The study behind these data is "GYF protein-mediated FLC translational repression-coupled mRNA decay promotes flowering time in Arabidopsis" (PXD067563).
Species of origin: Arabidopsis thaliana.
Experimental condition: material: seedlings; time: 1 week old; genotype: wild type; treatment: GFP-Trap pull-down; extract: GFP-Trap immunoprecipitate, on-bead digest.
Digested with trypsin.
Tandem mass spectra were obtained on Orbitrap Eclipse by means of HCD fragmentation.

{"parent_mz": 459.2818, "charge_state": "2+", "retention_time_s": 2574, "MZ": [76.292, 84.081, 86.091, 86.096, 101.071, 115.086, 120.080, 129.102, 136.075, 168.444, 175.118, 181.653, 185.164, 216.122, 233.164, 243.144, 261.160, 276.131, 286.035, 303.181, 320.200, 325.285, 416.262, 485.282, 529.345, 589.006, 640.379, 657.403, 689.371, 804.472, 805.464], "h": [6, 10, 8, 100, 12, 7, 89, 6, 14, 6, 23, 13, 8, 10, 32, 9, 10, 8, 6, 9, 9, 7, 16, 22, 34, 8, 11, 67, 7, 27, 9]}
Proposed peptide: IFQIIQR
Chance of being right: 99%
Alternative assignments: nothing close
Elemental formula: C43H72N12O10 | Precursor error: -0.4 ppm | Intensity explained: 71% | Measured neutral mass: 916.549 Da
Interpreted peaks: 86.10 [imm(L/I)]; 101.07 [imm(Q)]; 120.08 [imm(F)]; 175.12 [y1]; 233.16 [a2]; 261.16 [b2]; 303.18 [y2]; 416.26 [y3]; 529.35 [y4]; 640.38 [y5-NH3]; 657.40 [y5]; 804.47 [y6]